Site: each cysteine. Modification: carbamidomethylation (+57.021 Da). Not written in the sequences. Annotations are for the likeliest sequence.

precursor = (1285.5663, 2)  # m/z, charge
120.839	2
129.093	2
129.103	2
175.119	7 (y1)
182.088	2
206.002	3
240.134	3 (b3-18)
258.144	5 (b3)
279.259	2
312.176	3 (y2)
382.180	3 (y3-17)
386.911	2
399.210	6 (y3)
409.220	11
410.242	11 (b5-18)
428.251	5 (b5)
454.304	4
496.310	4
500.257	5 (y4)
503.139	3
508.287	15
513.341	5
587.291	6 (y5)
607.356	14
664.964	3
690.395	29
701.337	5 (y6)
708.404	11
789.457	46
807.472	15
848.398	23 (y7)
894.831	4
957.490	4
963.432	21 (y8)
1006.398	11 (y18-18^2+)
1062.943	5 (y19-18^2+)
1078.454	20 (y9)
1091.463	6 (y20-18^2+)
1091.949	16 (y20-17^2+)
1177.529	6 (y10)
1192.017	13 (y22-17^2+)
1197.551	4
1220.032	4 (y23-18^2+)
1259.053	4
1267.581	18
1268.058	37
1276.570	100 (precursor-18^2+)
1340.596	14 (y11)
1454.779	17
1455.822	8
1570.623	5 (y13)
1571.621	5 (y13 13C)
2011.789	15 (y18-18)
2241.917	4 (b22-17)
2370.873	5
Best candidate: IGSLGLGTGEDDDYVDDFNSTSHR (99%)
Protein match: Centrosomal protein 43 (CEP43, O95684)
Residues: 324-347
Species: Homo sapiens
Neutral mass: 2569.118 Da
Order not shown by the fragments: I1-S3, L4-G5, L6-D11

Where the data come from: The sample was taken from Homo sapiens. Protease used: trypsin. The experiment used HCD for fragmentation.